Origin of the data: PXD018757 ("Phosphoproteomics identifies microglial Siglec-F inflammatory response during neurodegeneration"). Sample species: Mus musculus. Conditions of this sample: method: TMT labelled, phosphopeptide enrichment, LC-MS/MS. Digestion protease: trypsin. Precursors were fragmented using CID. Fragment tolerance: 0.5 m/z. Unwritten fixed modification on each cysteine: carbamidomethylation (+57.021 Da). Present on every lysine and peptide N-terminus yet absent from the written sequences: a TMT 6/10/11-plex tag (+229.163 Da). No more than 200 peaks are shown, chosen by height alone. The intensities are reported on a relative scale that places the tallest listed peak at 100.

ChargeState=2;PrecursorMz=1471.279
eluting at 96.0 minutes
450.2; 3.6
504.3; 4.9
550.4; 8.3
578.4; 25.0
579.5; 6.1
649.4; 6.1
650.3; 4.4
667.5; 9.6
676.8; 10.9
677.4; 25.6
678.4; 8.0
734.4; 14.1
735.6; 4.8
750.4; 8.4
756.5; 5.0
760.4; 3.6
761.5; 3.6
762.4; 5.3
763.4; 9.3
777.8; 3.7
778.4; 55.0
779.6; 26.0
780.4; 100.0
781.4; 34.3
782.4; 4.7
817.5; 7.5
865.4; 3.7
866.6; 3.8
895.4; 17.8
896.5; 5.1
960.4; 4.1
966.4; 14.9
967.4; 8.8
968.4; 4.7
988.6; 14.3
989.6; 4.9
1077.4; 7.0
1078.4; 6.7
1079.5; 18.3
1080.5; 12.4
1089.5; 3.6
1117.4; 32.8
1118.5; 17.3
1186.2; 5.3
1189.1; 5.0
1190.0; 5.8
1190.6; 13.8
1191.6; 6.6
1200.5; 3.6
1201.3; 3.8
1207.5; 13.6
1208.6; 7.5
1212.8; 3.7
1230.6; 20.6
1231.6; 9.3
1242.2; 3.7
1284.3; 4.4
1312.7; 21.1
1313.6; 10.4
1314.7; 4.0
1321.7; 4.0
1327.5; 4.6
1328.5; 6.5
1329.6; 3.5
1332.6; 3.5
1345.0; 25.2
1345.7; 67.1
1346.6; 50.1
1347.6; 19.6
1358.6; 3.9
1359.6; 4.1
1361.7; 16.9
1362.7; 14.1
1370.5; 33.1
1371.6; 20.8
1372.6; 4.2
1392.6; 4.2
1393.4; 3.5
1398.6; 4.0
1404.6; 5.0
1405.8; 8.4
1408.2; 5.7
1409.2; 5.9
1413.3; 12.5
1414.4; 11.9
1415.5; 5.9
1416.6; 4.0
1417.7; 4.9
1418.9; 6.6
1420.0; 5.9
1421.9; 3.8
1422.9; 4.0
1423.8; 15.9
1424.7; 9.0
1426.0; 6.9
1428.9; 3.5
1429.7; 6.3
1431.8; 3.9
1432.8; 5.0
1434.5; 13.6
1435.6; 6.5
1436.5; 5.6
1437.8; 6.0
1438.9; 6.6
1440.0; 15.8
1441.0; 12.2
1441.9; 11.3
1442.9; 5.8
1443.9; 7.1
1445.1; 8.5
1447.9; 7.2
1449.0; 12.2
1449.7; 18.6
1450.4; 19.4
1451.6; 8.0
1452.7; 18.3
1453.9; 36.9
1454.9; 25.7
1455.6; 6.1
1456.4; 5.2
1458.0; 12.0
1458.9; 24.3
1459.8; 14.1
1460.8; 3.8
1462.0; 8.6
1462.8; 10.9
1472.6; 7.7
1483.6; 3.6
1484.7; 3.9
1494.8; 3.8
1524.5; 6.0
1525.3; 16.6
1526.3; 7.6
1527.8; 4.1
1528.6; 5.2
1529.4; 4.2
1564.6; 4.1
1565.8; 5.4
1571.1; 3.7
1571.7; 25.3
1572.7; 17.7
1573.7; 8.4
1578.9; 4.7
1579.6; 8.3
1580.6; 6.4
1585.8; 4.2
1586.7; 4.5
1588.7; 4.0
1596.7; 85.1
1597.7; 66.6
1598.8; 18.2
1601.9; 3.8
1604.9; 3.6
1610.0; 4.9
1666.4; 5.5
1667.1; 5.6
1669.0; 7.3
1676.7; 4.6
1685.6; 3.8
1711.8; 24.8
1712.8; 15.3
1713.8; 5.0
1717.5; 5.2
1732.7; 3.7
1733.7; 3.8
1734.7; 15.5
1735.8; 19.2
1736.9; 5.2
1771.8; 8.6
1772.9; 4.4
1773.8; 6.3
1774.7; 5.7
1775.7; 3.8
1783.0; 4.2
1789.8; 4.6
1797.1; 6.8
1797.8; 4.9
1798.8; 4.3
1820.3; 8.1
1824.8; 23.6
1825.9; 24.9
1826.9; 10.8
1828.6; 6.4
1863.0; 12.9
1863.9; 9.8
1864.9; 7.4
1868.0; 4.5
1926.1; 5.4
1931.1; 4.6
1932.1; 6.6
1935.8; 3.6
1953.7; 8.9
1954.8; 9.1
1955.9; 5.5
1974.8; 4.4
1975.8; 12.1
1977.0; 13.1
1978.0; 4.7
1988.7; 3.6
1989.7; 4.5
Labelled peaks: 667.5 [y6], 780.4 [y7], 895.4 [y8], 966.4 [y9], 1079.5 [y10], 1207.5 [y11], 1370.5 [y12], 1483.6 [y13], 1596.7 [y14], 1711.8 [y15], 1824.8 [y16], 1953.7 [y17], 450.2 [b2], 578.4 [b3], 677.4 [b4], 778.4 [b5], 988.6 [b7], 1117.4 [b8], 1230.6 [b9], 1345.7 [b10], 1458.9 [b11], 1571.7 [b12], 1734.7 [b13], 1863.0 [b14], 1975.8 [b15], 763.4 [y7-NH3], 760.4 [b5-H2O], 750.4 [a5], 960.4 [a7], 1089.5 [a8], 1462.0 [p-H2O 2+], 579.5 [b3 M+1], 678.4 [b4 M+1], 779.6 [b5 M+1], 781.4 [y7 M+1], 896.5 [y8 M+1], 967.4 [y9 M+1], 989.6 [b7 M+1], 1080.5 [y10 M+1], 1118.5 [b8 M+1], 1208.6 [y11 M+1], 1231.6 [b9 M+1], 1346.6 [b10 M+1], 1371.6 [y12 M+1], 1459.8 [b11 M+1], 1484.7 [y13 M+1], 1572.7 [b12 M+1], 1597.7 [y14 M+1], 1712.8 [y15 M+1], 1735.8 [b13 M+1], 1825.9 [y16 M+1], 1863.9 [b14 M+1], 1954.8 [y17 M+1], 1977.0 [b15 M+1]
What it could be: {"YGQVTPLEIDILYQLADLYNASGR": 0.99}
Modified residues: only the fixed ones; Monoisotopic mass: 2940.5436 Da; Explained intensity: 52%; Bonds covered: 16 of 23; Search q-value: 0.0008